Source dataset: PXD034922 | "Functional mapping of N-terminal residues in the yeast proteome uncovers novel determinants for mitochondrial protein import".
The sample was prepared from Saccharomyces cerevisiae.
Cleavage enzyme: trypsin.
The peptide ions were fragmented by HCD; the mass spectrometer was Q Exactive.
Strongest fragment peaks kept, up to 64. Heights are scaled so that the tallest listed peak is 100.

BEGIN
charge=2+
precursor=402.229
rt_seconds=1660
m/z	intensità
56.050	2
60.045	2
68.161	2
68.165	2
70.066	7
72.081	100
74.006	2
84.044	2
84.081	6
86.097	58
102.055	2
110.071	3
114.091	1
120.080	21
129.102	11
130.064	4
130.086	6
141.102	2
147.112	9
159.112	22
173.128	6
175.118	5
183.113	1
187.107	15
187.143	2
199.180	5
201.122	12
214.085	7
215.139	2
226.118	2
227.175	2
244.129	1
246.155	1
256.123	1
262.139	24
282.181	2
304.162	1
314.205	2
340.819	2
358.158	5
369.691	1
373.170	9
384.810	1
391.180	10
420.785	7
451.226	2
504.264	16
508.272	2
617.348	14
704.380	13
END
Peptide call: VSILEDK [0.99]
Mods: none
Calculated mass: 802.4436 Da
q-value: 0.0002
Source protein: Ribosome biogenesis protein RLP7 (RLP7, P40693)
Residues: 78-84
Order taken from the database: none
Fragment ions:
imm(S): 60.05
imm(V): 72.08
imm(E-H2O): 84.04
imm(K-NH3): 84.08
imm(L/I): 86.10
imm(E): 102.06
y1-H2O: 129.10
y1-NH3: 130.09
y1: 147.11
a2: 159.11
SI-CO internal: 173.13
SI-H2O internal: 183.11
b2: 187.11
IL-CO internal: 199.18
SI internal: 201.12
IL internal: 227.18
y2-H2O: 244.13
y2: 262.14
b3-H2O: 282.18
SIL internal: 314.21
LED internal: 358.16
y3-H2O: 373.17
y3: 391.18
y4: 504.26
y5: 617.35
y6: 704.38